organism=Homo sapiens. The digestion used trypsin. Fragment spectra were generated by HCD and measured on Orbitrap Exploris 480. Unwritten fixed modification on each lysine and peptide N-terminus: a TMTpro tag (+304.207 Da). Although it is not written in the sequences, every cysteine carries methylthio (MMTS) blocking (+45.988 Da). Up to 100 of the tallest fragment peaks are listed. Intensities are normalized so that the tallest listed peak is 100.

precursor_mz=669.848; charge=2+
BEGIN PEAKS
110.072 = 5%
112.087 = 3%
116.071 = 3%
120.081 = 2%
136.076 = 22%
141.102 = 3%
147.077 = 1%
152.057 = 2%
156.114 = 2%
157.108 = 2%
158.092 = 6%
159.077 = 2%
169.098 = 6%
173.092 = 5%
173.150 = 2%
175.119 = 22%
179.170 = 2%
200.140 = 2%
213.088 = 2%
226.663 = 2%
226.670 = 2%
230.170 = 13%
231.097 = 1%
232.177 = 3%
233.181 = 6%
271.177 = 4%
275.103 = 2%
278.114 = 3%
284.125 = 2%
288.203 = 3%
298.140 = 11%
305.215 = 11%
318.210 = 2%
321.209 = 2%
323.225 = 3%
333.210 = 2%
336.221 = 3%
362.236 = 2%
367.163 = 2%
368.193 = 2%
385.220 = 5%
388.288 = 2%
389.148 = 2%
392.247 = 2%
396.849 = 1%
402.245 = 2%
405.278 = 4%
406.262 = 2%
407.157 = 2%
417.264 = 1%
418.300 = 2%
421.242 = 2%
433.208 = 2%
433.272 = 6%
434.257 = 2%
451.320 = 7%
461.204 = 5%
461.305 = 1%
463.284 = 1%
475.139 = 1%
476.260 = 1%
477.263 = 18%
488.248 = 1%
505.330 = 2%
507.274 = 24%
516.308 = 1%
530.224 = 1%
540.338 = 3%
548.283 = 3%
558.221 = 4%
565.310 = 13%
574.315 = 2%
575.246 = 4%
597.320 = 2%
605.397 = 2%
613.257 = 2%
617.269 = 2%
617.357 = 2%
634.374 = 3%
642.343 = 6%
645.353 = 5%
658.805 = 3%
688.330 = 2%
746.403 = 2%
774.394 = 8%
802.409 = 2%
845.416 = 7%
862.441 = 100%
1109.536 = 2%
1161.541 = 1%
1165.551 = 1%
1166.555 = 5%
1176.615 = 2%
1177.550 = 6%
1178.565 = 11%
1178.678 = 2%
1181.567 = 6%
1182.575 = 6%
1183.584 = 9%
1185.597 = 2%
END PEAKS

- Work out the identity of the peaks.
  - y1, 175.119
- y2, 288.203
- y3, 402.245
- y4, 565.310
- y7, 862.441
- b1, 362.236
- b2, 477.263
- b3, 574.315
- b4, 645.353
- b5, 774.394
- y1-H2O, 157.108
- y1-NH3, 158.092
- y2-NH3, 271.177
- y3-NH3, 385.220
- y4-NH3, 548.283
- y7-NH3, 845.416
- a4, 617.357
- a5, 746.403
- internal-PA-CO, 141.102
- internal-PA, 169.098
- internal-DP, 213.088
- internal-YN, 278.114
- internal-DPA, 284.125
- internal-PAE, 298.140
- internal-EYN-H2O, 389.148
- internal-EYN, 407.157
- internal-PAEY, 461.204
- internal-PAEYN, 575.246
- internal-PAEYNL, 688.330
- Imm-R-NH3, 112.087
- Imm-Y, 136.076
- intact tag, 305.215

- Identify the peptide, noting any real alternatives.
  GDPAEYNLR (0.99)